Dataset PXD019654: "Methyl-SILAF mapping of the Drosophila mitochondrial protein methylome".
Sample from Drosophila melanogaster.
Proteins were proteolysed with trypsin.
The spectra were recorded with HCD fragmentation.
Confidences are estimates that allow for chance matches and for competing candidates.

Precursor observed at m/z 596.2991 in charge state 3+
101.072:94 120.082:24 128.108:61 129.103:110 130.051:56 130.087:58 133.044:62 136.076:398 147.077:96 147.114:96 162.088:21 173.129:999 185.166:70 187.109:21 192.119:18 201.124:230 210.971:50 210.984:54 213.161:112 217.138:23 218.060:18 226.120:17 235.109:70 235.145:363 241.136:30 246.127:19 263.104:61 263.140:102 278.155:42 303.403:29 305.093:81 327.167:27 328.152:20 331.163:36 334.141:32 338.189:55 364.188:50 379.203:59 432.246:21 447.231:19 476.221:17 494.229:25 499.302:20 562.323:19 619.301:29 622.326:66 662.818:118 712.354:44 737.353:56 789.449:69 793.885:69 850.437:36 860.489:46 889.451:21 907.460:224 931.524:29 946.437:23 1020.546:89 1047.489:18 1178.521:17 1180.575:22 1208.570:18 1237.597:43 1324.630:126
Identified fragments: y(1) +K at 147.11, y(2) +M at 278.16, y(3) +T at 379.20, y(4) +D at 494.23, y(5) +K at 622.33, y(6) +D at 737.35, y(7) +L at 850.44, y(8) +G at 907.46, y(9) +L at 1020.55, y(10) +C(+57.02) at 1180.58, y(11) +G at 1237.60, y(11)^2 at 619.30, y(12) +S at 1324.63, y(12)^2 at 662.82, y(13)^2 +V at 712.35, y(14)^2 +Y at 793.89, b(2) +TV at 201.12, b(3) +Y at 364.19, y(1)-H2O at 129.10, y(1)-NH3 at 130.09, y(4)-H2O at 476.22, y(8)-H2O at 889.45, a(2) at 173.13, int. VS at 187.11, int. GC(+57.02) at 218.06, int. VY-CO at 235.15, int. VY at 263.14, int. SGC(+57.02) at 305.09, C(cam) immonium at 133.04, Y immonium at 136.08
Proposed peptide: TVYVSGC(+57.02)LGLDKDTMK
Match confidence: very strong
Modified residues: carbamidomethylation on C7
Precursor error: +6.4 ppm
Protein match: RutC family protein UK114 (UK114, Q9V3W0)
Residues: 30-45
Precursor neutral mass: 1785.875 Da
Residues whose order the peaks leave open: T1-V2